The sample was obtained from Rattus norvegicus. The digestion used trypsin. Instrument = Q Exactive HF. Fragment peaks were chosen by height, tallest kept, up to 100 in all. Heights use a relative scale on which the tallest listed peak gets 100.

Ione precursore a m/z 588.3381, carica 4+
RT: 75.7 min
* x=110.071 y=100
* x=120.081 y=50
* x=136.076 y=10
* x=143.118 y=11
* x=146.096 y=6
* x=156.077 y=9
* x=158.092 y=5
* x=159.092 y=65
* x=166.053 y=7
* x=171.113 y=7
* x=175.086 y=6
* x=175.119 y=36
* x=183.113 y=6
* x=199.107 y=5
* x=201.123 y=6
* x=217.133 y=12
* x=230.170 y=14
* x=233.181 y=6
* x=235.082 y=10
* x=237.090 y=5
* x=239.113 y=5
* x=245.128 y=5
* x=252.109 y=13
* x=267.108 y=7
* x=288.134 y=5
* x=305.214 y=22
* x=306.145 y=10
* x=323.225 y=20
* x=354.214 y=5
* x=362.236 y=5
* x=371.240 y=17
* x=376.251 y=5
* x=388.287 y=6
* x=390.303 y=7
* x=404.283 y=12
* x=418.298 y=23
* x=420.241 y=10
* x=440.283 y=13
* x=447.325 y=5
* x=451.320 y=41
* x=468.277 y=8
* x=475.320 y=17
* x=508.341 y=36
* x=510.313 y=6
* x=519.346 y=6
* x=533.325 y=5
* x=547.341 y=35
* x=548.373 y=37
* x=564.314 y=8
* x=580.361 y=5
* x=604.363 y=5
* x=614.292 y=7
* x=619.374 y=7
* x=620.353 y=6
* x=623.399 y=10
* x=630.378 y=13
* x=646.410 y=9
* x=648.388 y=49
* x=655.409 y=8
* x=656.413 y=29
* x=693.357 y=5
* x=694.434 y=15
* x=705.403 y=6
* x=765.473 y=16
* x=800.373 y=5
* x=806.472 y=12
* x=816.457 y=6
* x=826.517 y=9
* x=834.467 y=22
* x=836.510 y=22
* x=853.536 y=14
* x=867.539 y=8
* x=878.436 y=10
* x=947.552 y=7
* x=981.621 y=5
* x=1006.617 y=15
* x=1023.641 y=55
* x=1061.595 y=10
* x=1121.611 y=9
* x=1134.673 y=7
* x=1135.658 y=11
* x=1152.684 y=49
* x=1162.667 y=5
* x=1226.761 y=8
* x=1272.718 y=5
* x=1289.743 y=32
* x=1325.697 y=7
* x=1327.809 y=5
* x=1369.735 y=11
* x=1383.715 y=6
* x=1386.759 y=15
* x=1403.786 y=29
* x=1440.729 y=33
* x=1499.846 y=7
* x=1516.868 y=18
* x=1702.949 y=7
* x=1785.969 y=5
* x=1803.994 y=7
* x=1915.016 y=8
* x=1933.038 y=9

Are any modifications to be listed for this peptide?
Yes, the peptide has a TMTpro tag on the N-terminus.

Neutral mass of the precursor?
2349.323 Da, i.e. (m/z − 1.00728) × 4.

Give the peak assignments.
175.119  y1 +R
371.240  y3 +PV
853.536  y8
1023.641  y10 +GI
1152.684  y11 +E
1289.743  y12 +H
1403.786  y13 +N
1516.868  y14 +L
1702.949  y15 +W
1803.994  y16 +T
1933.038  y17 +E
418.298  b1 +(+304.21)-L
547.341  b2 +E
648.388  b3 +T
834.467  b4 +W
947.552  b5 +L
1061.595  b6 +N
158.092  y1-17
354.214  y3-17
510.313  y4-17
623.399  y5-17
694.434  y6-17
765.473  y7-17
836.510  y8-17
1006.617  y10-17
1134.673  y11-18
1135.658  y11-17
1272.718  y12-17
1386.759  y13-17
1499.846  y14-17
1915.016  y17-18
630.378  b3-18
816.457  b4-18
390.303  a1
519.346  a2
806.472  a4
143.118  int GI-28
171.113  int GI
239.113  int HE-28
252.109  int NH
267.108  int HE
288.134  int TW
110.071  H immonium
159.092  W immonium
305.214  intact tag

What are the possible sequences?
(+304.21)-LETWLNHEGIAAALRPVR
Probability correct: 0.99
Could also be: none

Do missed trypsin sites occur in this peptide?
There are none.

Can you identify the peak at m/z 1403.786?
Peak m/z 1403.786 -> y13: the last 13 residues (NHEGIAAALRPVR), charge 1+.

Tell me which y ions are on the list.
y1, y3, y8, y10, y11, y12, y13, y14, y15, y16 and y17.

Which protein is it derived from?
Pecanex-like protein (Pcnx3, D3ZSQ1), residues 1515 to 1532 (other genes whose proteins hold it: 1).